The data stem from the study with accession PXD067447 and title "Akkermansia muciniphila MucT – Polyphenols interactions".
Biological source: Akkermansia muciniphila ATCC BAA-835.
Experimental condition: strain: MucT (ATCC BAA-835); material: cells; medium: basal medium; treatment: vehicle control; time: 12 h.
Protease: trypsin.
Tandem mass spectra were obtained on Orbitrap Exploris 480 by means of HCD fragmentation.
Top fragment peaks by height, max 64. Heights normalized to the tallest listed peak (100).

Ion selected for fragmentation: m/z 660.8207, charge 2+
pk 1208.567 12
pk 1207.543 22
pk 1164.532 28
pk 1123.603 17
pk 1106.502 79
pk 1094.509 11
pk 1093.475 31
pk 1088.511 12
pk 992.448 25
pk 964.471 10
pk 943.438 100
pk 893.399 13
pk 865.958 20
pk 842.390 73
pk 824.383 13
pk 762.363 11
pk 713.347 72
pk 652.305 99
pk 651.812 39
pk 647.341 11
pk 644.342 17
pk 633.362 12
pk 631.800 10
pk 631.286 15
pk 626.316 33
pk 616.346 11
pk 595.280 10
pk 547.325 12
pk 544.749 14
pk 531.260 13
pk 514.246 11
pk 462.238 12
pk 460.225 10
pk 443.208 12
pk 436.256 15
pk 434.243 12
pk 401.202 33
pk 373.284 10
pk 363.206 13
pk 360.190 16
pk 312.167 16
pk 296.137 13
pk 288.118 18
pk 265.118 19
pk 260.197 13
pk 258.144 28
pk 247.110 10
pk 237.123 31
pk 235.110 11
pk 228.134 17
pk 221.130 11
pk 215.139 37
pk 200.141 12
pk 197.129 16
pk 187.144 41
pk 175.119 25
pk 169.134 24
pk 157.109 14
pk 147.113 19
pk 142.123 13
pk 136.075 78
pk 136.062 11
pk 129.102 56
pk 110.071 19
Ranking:
1) LTYTESGSSFTK: very high
Modifications: none; Precursor error: +1.8 ppm; Explained intensity: 57%; Bonds covered: 7 of 11; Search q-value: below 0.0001; Protein: Outer membrane autotransporter barrel domain protein (Amuc_1039, B2UQY0); Species: Akkermansia muciniphila; Stretches of unproven order: G7-T11
Peak annotations:
y(1)+ 147.113
y(6)+ 626.316
y(7)+ 713.347
y(8)+ 842.390
y(9)+ 943.438
y(10)+ 1106.502
y(11)+ 1207.543
b(2)+ 215.139
y(1)-H2O+ 129.102
y(8)-H2O+ 824.383
y(10)-H2O++ 544.749
b(2)-H2O+ 197.129
b(3)-H2O+ 360.190
a(2)+ 187.144
parent-H2O++ 651.812
parent-NH3++ 652.305
internal SF 235.110
internal TY-CO 237.123
internal TY-H2O 247.110
internal TY 265.118
immonium Y 136.075